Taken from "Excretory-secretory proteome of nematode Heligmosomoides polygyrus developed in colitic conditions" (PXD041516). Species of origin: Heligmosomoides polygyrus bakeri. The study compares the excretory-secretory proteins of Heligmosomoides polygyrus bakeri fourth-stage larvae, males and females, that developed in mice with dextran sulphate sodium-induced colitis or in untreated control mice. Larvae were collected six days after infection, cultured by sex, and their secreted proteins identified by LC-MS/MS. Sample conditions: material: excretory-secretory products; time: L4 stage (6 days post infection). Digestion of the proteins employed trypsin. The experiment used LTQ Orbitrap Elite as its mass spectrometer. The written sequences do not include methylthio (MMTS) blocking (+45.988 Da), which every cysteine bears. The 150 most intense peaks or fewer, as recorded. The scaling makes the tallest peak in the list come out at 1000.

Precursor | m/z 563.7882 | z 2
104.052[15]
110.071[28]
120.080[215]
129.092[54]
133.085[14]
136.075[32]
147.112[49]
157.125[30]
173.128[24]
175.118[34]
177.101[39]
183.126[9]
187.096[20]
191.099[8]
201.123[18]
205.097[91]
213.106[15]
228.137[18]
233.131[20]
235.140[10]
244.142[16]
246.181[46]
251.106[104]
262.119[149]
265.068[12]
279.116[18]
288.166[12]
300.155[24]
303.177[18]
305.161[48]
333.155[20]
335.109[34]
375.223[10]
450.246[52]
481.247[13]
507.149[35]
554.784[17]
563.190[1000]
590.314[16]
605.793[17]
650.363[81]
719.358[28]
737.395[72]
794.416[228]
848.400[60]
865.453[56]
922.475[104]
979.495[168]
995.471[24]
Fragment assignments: 120.080 (imm. F), 173.128 (SL-CO internal), 175.118 (y1), 177.101 (a2), 201.123 (SL internal), 205.097 (b2), 262.119 (b3), 303.177 (y2), 305.161 (a4), 333.155 (b4), 450.246 (y3), 481.247 (y10-H2O++), 554.784 (prec-H2O++), 650.363 (y5), 737.395 (y6), 794.416 (y7), 865.453 (y8), 922.475 (y9), 979.495 (y10)
Call: FGGAGSSLFQR (near certain, 99%)
PTMs: none
Elemental formula: C50H75N15O15
Theoretical neutral mass: 1125.5567 Da
Matched intensity: 45%
Protein's organism: Heligmosomoides polygyrus
Precursor neutral mass: 1125.562 Da